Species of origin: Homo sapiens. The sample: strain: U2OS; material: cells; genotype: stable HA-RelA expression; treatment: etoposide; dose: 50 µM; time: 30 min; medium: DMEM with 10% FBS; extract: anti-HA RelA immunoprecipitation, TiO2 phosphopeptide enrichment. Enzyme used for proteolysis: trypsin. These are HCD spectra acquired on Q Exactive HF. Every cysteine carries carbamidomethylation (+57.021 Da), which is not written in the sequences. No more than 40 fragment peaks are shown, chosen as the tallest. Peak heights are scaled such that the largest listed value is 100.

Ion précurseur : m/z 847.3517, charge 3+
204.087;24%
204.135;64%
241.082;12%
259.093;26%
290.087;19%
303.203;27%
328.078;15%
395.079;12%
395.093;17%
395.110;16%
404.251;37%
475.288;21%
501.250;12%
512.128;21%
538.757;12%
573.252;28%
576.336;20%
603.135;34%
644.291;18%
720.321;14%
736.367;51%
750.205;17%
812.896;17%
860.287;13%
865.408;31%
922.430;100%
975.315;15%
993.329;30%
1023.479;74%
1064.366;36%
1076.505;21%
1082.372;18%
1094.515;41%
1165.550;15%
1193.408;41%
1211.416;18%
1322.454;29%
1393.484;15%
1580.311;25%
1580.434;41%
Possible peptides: unknown